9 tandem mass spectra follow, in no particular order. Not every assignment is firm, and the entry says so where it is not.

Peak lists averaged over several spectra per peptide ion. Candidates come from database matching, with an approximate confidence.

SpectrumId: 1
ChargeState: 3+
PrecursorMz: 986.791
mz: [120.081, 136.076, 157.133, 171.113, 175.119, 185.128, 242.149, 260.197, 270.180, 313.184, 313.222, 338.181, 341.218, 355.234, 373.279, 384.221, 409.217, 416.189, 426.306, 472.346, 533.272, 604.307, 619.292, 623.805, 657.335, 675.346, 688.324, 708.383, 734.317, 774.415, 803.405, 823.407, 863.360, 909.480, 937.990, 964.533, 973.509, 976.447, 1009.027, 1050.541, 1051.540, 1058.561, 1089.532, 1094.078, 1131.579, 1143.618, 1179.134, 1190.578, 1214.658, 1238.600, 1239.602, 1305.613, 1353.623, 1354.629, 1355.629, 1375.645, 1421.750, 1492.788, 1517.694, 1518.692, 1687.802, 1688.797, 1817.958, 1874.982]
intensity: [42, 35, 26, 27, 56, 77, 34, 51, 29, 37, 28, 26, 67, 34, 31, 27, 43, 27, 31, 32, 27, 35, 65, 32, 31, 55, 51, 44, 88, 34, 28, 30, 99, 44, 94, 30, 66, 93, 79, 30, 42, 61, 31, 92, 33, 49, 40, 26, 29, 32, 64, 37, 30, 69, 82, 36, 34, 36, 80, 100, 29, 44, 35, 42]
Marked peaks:
175.119	y1
619.292	y5
734.317	y6
863.360	y7
976.447	y8
1089.532	y9
1190.578	y10
1305.613	y11
803.405	b7
1131.579	b10
623.805	b11++
1375.645	b12
688.324	b12++
120.081	imm(F)
136.076	imm(Y)
Putative peptide: RPFSSLDQTVDEMFDTLLEN[Deamidated]GSYHR, 99%
Molecular formula: C128H192N34O45S

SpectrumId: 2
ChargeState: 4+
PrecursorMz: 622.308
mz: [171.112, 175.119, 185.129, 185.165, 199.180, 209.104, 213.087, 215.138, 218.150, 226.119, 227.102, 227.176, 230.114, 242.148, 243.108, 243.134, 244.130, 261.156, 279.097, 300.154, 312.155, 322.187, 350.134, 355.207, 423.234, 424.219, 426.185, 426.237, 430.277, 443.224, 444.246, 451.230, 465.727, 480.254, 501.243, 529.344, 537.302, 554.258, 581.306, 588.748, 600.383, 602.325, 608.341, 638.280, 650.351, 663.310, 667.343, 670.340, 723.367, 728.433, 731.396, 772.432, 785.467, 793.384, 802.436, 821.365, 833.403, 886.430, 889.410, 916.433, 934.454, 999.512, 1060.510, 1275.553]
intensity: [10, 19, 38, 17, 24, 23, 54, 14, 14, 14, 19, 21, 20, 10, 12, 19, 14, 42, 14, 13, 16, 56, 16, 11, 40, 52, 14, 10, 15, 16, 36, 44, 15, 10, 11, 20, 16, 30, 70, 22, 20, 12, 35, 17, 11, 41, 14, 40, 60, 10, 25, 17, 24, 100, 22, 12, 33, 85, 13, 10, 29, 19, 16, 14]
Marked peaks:
261.156	y2
424.219	y3
537.302	y4
608.341	y5
723.367	y6
886.430	y7
999.512	y8
444.246	b4
670.340	b6
833.403	b7
934.454	b8
244.130	y2-NH3
426.237	b4-H2O
916.433	b8-H2O
300.154	internal-DAL
312.155	internal-PDV
350.134	internal-YDA
554.258	internal-PDVNQ
667.343	internal-PDVNQL
Putative peptide: SDKLPEYTPDVNQLYDALYNK, 99%
Molecular formula: C112H168N26O38; Taxon: Escherichia coli

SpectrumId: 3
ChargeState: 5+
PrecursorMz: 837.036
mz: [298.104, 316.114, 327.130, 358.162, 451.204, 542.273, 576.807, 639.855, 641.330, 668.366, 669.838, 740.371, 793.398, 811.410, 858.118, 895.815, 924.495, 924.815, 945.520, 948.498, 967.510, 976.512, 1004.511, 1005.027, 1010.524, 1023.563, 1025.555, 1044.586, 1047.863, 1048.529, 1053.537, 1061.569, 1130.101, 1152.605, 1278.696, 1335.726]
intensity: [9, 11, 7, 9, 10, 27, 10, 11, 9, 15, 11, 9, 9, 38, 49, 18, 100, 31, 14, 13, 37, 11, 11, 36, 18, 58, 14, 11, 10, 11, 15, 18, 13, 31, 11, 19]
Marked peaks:
945.520	y9
1044.586	y10
1278.696	y12
639.855	y12++
1335.726	y13
668.366	y13++
976.512	y18++
1005.027	y19++
1061.569	y20++
1130.101	y21++
858.118	y25+++
895.815	y26+++
924.815	y27+++
948.498	y28+++
967.510	y29+++
1010.524	y30+++
1053.537	y31+++
542.273	b5
740.371	b7
811.410	b8
924.495	b9
1023.563	b10
1152.605	b11
576.807	b11++
641.330	b12++
669.838	b13++
793.398	b8-H2O
298.104	internal-EEG-H2O
316.114	internal-EEG
358.162	internal-VEE
Putative peptide: SAFVHPTAIVEEGASIGANAHIGPFC[Carbamidomethyl]IVGPHVEIGEGTVLK, 90%
Molecular formula: C188H294N50O56S; Taxon: Escherichia coli

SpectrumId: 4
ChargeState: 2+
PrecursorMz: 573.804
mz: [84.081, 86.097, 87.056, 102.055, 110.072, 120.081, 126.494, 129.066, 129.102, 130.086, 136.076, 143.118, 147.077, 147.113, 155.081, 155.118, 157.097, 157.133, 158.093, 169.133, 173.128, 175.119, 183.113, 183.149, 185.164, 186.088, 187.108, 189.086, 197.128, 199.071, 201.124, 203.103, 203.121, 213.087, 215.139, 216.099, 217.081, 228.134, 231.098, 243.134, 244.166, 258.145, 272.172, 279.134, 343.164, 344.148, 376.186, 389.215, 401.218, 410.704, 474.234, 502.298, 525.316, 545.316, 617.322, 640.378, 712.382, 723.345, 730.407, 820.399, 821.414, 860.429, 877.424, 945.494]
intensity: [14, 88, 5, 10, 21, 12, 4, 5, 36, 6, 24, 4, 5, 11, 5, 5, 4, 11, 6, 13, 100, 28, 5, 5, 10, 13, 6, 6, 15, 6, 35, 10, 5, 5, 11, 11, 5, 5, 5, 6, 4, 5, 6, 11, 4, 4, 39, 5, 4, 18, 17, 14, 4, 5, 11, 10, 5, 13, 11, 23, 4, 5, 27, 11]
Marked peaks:
147.113	y1
389.215	y3
502.298	y4
617.322	y5
730.407	y6
201.124	b2
129.102	y1-H2O
130.086	y1-NH3
258.145	y2-NH3
183.113	b2-H2O
173.128	a2
343.164	internal-DLN
344.148	internal-N[Deamidated]ID
84.081	imm(K-NH3)
86.097	imm(L/I)
87.056	imm(N)
Putative peptide: SITN[Deamidated]IDLNQK, 99%
Molecular formula: C48H83N13O19; Taxon: Escherichia coli

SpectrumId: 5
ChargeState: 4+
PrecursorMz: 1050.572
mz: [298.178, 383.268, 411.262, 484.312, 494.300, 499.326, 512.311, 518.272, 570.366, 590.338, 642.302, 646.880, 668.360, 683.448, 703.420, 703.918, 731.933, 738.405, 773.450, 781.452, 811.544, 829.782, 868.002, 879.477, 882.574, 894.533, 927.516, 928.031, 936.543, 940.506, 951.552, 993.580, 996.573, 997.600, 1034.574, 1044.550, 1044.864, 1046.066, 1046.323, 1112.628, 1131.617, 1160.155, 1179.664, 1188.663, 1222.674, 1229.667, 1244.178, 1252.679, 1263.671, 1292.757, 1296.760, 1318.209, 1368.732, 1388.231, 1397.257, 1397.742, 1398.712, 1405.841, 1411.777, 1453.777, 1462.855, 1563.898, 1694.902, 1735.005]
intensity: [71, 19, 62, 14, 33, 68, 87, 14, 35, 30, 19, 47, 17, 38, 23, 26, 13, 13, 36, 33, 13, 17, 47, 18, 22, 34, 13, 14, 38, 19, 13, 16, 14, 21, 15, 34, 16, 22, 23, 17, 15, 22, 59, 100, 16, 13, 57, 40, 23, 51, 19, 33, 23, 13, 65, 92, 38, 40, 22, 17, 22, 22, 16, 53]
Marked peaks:
499.326	y5
570.366	y6
683.448	y7
811.544	y8
882.574	y9
997.600	y10
1112.628	y11
1296.760	y13
1411.777	y14
1735.005	y17
868.002	y17++
936.543	y18++
879.477	y25+++
1397.742	y27++
1263.671	y36+++
298.178	b3
411.262	b4
512.311	b5
738.405	b7
1179.664	b11
590.338	b11++
1292.757	b12
646.880	b12++
1405.841	b13
703.420	b13++
1462.855	b14
731.933	b14++
1563.898	b15
940.506	b18++
927.516	y18-H2O++
928.031	y18-NH3++
1244.178	y24-H2O++
494.300	b5-H2O
773.450	b15-H2O++
383.268	a4
484.312	a5
1046.066	prec-H2O++++
1046.323	prec-NH3++++
668.360	internal-PEKAIE
703.918	b13++ isotope
Putative peptide: SPLLTPEKAIELLGTMQGGYN[Deamidated]IHPLIDALDDAKLAPIAAK, 95%
Molecular formula: C190H312N46O58S; Taxon: Escherichia coli

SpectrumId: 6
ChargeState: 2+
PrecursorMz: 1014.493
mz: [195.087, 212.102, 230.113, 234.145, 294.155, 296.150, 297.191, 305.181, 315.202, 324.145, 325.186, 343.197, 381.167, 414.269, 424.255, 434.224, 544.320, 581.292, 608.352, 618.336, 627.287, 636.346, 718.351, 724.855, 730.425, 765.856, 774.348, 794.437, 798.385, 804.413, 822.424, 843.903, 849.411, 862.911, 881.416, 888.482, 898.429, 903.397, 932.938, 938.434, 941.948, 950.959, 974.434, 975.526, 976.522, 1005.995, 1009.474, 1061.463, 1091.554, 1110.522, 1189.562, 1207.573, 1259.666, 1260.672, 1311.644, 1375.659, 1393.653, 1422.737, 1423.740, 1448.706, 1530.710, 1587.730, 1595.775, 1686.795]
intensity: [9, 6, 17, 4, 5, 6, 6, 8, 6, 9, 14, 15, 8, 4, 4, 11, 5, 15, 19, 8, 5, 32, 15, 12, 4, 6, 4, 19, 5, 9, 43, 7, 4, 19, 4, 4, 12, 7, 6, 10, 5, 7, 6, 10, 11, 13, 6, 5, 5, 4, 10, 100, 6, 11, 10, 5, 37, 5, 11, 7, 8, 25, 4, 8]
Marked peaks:
544.320	y5
730.425	y7
888.482	y9
975.526	y10
1259.666	y13
1422.737	y14
1005.995	prec-NH3++
976.522	y10 isotope
Putative peptide: SFQN[Deamidated]QYGNISSASVGAIQR, 65%; alternatively SFQNQYGN[Deamidated]ISSASVGAIQR, 20%
Taxon: Escherichia coli

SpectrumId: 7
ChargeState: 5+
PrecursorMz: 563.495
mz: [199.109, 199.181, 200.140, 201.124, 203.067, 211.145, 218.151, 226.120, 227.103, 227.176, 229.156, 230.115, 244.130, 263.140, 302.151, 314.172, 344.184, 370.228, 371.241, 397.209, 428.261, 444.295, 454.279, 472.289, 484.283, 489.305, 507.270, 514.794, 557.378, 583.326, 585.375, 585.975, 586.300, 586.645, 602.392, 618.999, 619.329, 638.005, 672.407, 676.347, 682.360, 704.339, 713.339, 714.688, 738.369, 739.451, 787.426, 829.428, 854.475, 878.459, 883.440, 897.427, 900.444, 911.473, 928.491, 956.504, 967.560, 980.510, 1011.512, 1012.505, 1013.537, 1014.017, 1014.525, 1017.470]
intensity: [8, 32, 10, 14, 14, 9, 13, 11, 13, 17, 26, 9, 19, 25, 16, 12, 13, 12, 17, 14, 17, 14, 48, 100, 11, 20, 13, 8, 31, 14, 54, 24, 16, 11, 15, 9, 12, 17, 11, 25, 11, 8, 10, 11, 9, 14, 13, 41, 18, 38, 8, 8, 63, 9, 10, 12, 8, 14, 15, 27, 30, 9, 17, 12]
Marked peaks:
218.151	y2
489.305	y5
602.392	y6
739.451	y7
370.228	y7++
854.475	y8
967.560	y9
484.283	y9++
878.459	y16++
585.975	y16+++
618.999	y17+++
956.504	y18++
638.005	y18+++
1014.017	y19++
676.347	y19+++
714.688	y20+++
371.241	b3
472.289	b4
585.375	b5
672.407	b6
787.426	b7
200.140	y2-H2O
201.124	y2-NH3
454.279	b4-H2O
444.295	a4
557.378	a5
203.067	internal-SD
586.300	y16+++ isotope
586.645	y16+++ 2nd isotope
619.329	y17+++ isotope
1014.525	y19++ isotope
Putative peptide: RTLTISDN[Deamidated]GVGMTRDEVIDHLGTIAK, 99%
Molecular formula: C118H201N35O42S; Taxon: Escherichia coli

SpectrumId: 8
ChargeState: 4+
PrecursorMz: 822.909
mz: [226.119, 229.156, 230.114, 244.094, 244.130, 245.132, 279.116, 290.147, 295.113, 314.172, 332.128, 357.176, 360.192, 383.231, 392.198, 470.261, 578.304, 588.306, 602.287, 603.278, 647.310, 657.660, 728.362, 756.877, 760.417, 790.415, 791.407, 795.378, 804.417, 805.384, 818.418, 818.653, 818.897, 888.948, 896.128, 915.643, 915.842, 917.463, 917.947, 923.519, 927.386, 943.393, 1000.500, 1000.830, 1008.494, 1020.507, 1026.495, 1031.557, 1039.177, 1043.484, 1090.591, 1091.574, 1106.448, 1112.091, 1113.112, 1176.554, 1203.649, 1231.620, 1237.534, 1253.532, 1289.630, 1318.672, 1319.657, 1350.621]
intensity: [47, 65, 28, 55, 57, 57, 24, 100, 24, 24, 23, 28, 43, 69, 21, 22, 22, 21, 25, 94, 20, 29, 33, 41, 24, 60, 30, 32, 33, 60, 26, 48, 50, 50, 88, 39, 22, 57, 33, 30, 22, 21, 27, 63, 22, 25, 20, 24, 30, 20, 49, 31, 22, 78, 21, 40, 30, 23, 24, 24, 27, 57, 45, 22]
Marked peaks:
290.147	y2
603.278	y5
888.948	y15++
917.463	y16++
657.660	y17+++
1043.484	y18++
1203.649	b10
1318.672	b11
728.362	b12++
756.877	b13++
896.128	b23+++
1000.500	b26+++
818.418	prec-H2O++++
818.653	prec-NH3++++
818.897	prec-NH3++++ isotope
1000.830	b26+++ isotope
1319.657	b11 isotope
Putative peptide: RIETLFTNDLDHGPYISETLRVDPTN[Deamidated]DR, 90%
Molecular formula: C142H222N40O50; Taxon: Escherichia coli

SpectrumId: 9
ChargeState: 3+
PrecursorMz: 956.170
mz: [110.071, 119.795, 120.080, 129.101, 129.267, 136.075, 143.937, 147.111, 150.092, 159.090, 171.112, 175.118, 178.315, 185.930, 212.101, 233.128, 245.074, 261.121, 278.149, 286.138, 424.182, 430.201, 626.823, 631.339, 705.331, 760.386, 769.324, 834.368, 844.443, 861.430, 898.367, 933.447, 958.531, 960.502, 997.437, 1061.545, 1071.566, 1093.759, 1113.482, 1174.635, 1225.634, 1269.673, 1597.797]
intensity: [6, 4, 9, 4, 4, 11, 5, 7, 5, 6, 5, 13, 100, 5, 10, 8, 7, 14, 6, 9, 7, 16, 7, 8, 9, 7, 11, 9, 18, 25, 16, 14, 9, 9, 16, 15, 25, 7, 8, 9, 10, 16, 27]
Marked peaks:
175.118	y1
631.339	y6
760.386	y7
861.430	y8
960.502	y9
1061.545	y10
1174.635	y11
1597.797	y14
430.201	b4
844.443	b8
1071.566	b10
1269.673	b12
626.823	b12-NH3++
424.182	internal-PYY
136.075	imm(Y)
Putative peptide: RSAN[Deamidated]SLTLINPTPYYLTVTELNAGTR, 90%
Molecular formula: C126H204N34O42; Taxon: Escherichia coli

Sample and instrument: The origin of the sample is Escherichia coli. The fragmentation method was HCD.